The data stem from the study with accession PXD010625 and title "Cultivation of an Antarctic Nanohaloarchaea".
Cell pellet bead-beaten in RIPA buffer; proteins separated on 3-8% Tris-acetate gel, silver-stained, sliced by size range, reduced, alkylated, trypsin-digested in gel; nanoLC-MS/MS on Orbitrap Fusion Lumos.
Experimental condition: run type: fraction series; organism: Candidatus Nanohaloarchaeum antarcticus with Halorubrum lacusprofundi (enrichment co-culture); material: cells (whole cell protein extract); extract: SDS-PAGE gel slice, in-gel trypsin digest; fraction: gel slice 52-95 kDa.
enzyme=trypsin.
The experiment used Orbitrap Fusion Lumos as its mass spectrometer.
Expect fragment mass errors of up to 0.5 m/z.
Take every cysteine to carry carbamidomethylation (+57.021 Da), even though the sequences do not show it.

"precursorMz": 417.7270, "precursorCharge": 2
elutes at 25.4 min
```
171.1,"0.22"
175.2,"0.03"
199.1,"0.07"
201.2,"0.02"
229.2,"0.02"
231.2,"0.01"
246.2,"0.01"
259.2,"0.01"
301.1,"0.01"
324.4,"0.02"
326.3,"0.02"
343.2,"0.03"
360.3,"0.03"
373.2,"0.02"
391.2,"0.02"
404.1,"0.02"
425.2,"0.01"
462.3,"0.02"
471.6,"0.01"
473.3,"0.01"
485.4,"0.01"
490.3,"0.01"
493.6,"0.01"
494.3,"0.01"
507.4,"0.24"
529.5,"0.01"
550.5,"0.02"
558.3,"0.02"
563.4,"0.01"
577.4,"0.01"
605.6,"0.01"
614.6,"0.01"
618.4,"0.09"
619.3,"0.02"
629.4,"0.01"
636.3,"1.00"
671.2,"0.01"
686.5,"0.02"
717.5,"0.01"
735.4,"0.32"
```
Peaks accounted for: y5 636.3, y6 735.4, y4 507.4, a2 171.1, y5-H2O 618.4, b2 199.1, y3 360.3, y1 175.2, y3-NH3 343.2, y2-NH3 229.2
Interpretation: VVEFNAR
Assignment confidence: 99%
Modifications: none
Elemental formula: C37H59N11O11
Mass error: -0.1 ppm
Bonds covered: 5 of 6
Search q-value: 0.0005
Precursor neutral mass: 833.439 Da